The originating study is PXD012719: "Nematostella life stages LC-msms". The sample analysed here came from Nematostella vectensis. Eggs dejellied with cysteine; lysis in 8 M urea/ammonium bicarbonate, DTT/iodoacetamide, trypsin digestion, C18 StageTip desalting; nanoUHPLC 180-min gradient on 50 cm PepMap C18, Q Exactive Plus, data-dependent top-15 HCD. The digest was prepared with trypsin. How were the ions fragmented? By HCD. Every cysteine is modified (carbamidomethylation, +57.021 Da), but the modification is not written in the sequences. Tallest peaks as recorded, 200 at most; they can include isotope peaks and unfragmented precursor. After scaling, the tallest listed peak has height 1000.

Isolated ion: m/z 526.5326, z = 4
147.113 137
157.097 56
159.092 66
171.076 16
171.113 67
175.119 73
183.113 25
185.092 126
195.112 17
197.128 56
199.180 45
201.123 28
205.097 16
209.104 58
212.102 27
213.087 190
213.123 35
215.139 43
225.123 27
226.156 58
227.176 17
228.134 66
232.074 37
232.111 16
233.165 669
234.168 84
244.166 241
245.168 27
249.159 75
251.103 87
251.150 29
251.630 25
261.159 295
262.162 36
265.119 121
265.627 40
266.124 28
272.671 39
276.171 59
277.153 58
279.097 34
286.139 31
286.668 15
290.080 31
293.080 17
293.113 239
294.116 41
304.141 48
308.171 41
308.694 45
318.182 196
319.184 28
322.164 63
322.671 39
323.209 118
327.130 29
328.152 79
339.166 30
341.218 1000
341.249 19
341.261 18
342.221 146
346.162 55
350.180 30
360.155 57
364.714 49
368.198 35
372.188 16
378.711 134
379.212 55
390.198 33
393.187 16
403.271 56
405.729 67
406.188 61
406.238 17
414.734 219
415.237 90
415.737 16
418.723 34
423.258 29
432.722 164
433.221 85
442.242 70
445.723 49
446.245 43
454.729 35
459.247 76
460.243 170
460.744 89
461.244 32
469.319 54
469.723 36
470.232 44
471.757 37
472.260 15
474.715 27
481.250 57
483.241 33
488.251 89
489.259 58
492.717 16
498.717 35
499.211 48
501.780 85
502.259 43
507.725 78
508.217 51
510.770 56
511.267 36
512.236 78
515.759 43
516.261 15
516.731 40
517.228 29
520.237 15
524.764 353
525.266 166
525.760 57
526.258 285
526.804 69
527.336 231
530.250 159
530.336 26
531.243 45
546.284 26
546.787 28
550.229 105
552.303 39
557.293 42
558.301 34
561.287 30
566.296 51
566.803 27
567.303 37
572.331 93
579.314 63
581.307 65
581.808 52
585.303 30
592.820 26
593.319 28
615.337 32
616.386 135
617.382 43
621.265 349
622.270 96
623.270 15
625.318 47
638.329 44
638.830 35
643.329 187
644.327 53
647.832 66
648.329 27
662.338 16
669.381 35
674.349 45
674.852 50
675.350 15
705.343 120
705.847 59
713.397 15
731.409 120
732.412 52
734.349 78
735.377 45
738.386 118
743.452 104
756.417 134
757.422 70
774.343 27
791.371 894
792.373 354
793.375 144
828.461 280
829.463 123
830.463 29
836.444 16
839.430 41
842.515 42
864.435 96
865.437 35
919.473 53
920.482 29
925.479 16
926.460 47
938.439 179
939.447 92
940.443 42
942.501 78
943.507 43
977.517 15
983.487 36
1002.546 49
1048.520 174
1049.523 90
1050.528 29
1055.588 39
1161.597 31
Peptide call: LKLAADMAQIEFAVGPLCR (confidence 90%)
PTMs: only the fixed ones; Molecular formula: C93H155N25O26S2; Calculated mass: 2102.1017 Da; Precursor mass error: -0.2 ppm; Backbone bonds with an ion: 4 of 18; Species: Nematostella vectensis; Residues whose order the peaks leave open: L1-Q9, F12-C18
Fragment ions: y1 (175.119), y8++ (460.243), y8++ iso1 (460.744), y8++ iso2 (461.244), b9++ (471.757), b9++ iso1 (472.260), y9-H2O++ (515.759), y9-H2O++ iso1 (516.261), y9++ (524.764), y9++ iso1 (525.266), y10++ (581.307), y10++ iso1 (581.808), b11++ (592.820), b11++ iso1 (593.319), y8 (919.473), y8 iso1 (920.482), b9-NH3 (925.479), b9 (942.501), b9 iso1 (943.507), y9 (1048.520), y9 iso1 (1049.523), y9 iso2 (1050.528), b10 (1055.588), y10 (1161.597)